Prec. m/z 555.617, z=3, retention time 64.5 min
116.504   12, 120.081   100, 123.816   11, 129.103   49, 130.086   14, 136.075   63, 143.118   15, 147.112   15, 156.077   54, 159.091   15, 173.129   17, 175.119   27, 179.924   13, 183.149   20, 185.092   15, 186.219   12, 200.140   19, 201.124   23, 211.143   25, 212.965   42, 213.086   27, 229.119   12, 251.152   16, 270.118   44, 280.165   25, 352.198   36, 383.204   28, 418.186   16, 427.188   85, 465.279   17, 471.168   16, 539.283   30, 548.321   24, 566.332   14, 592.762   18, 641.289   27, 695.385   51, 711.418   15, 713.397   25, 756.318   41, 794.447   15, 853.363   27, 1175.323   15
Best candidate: TIHLTFVPDEEIGGH
Certainty: 0.99
Also possible: n/a
PTMs: none | Theoretical neutral mass: 1663.8206 Da | Explained intensity: 56% | Backbone bonds with an ion: 10 of 14 | Protein: N-acyl-aliphatic-L-amino acid amidohydrolase (ACY1, F1MR63) | Peptide ends: one end was not made by the enzyme
Peak labels:
mz,ion
120.081,immonium F
156.077,y1+
185.092,int. PD-CO
213.086,int. PD
251.152,int. IH
270.118,y3+
352.198,b3+
383.204,y4+
418.186,y8-H2O++
427.188,y8++
465.279,b4+
548.321,b5-H2O+
566.332,b5+
641.289,y6+
695.385,b6-H2O+
713.397,b6+
756.318,y7+
794.447,b7-H2O+
853.363,y8+

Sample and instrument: organism=Bos taurus. Sample conditions: strain: German Holstein; material: kidney cortex and medulla; medium: total mixed ration, 15% crude protein. The proteins had been digested by trypsin. The instrument was Q Exactive HF.